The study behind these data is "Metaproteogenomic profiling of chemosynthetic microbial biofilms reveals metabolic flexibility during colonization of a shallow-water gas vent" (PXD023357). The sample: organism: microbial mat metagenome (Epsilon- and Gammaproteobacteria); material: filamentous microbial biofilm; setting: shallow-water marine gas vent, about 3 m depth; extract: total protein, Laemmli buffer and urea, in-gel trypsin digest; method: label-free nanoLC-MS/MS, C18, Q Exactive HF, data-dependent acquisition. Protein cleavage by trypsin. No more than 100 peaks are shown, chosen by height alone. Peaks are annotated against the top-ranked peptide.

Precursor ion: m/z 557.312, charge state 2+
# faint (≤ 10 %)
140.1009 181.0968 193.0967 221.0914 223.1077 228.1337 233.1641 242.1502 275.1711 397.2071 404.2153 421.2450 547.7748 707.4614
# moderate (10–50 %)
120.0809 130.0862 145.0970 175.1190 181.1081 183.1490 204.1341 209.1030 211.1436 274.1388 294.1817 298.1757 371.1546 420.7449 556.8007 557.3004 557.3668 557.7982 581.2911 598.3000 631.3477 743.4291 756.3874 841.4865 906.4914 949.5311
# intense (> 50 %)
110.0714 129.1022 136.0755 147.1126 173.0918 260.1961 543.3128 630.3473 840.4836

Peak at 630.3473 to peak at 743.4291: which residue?
That is a gap of 113.0818, so it matches leucine or isoleucine (L/I) (residue mass 113.0841).

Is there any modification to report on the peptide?
No modification to report.

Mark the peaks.
147.1126: y1 +K, 260.1961: y2 +I, 543.3128: y5 +PAD, 630.3473: y6 +S, 743.4291: y7 +L, 840.4836: y8 +P, 420.7449: y8^2, 173.0918: b2 +TA, 274.1388: b3 +T, 129.1022: y1-18, 130.0862: y1-17, 145.0970: a2, 183.1490: internal PL-28, 211.1436: internal PL, 298.1757: internal PLS, 371.1546: internal SPAD, 397.2071: internal PADI, 581.2911: internal PLSPAD, 421.2450: y8^2 13C, 631.3477: y6 13C, 841.4865: y8 13C

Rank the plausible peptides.
TATPLSPADIK 99%
Likely also present: HAIEFLEAGK, 2+, precursor 557.80. Ions: 204.1341: y2, 209.1030: b2, 275.1711: y3, 404.2153: y4, 598.3000: b5, 906.4914: y8